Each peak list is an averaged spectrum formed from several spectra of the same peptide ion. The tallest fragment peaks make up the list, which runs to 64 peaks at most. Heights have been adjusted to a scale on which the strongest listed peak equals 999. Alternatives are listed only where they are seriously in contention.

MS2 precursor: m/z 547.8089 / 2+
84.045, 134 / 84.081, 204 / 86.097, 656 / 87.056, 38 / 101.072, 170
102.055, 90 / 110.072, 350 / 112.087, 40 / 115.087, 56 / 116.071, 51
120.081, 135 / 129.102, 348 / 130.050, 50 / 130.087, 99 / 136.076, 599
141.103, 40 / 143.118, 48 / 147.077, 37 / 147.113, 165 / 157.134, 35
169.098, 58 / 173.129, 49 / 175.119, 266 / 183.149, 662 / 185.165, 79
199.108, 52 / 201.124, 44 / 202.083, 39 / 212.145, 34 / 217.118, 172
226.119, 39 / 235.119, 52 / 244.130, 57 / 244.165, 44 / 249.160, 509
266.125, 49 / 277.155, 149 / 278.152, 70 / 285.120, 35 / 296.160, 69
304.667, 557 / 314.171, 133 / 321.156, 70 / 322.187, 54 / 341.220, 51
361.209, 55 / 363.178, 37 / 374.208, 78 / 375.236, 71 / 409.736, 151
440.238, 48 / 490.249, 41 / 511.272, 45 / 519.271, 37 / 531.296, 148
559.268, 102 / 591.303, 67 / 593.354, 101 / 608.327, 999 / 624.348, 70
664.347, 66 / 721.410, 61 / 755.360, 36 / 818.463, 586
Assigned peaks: 175.12 [y1] | 440.24 [y3] | 511.27 [y4] | 608.33 [y5] | 304.67 [y5++] | 721.41 [y6] | 361.21 [y6++] | 818.46 [y7] | 409.74 [y7++] | 277.16 [b2] | 374.21 [b3] | 591.30 [y5-NH3] | 249.16 [a2] | 141.10 [int. PA-CO] | 169.10 [int. PA] | 266.13 [int. HQ] | 84.05 [Imm-Q-NH3] | 86.10 [Imm-L/I] | 101.07 [Imm-Q] | 110.07 [Imm-H] | 112.09 [Imm-R-NH3] | 136.08 [Imm-Y]
Proposed peptide: YLPLPAHQR [very high, 99%]
Mods: none | Formula: C51H79N15O12 | Theoretical neutral mass: 1093.6033 Da | Intensity explained: 59% | Protein: ATP-dependent RNA helicase HrpB (hrpB, P37024) | Residues: 187-195

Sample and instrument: Material from Escherichia coli was analysed. Fragmentation method: HCD.